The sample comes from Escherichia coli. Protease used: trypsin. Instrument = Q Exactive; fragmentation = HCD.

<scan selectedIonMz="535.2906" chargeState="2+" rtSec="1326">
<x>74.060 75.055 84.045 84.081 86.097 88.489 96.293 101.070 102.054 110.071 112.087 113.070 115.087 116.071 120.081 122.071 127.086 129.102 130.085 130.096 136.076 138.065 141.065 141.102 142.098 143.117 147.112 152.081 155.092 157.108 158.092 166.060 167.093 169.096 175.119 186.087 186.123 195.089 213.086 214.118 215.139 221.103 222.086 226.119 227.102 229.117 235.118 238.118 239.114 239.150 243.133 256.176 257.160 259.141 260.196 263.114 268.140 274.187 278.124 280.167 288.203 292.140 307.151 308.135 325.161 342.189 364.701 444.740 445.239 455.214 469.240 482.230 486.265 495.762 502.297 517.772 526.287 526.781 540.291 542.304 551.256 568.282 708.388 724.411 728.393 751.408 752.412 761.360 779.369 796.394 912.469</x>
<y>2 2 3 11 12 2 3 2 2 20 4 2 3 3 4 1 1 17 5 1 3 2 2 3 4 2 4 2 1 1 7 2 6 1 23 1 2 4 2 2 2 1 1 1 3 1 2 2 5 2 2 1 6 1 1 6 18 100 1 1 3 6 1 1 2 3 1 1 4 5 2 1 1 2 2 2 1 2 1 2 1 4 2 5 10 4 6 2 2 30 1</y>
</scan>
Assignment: [Carbamidomethyl]-QRPELDVR
How sure: probable
Modifications: carbamidomethylation on the N-terminus; Chemical formula: C44H76N16O15; Theoretical neutral mass: 1068.5676 Da; Mass error: -0.9 ppm; Share of listed intensity explained: 53%; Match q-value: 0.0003; From protein: CDP-diacylglycerol--serine O-phosphatidyltransferase PssA (pssA, P23830); Protein positions: 77-84; Taxon: Escherichia coli; Observed mass: 1068.567 Da; Order not shown by the fragments: P3-E4, L5-D6
Interpreted peaks:
- 84.045: imm. E-H2O
- 86.097: imm. L/I
- 101.070: imm. Q
- 102.054: imm. E
- 112.087: imm. R-NH3
- 157.108: y1-H2O
- 158.092: a1
- 175.119: y1
- 186.087: b1
- 215.139: internal-EL-CO
- 227.102: internal-PE
- 229.117: internal-LD
- 243.133: internal-EL
- 256.176: y2-H2O
- 257.160: y2-NH3
- 274.187: y2
- 325.161: b2-NH3
- 342.189: b2
- 364.701: y6²⁺
- 455.214: internal-PELD
- 502.297: y4
- 526.287: prec-H2O²⁺
- 526.781: prec-NH3²⁺
- 540.291: a4
- 551.256: b4-NH3
- 568.282: b4
- 728.393: y6
- 779.369: b6-NH3
- 796.394: b6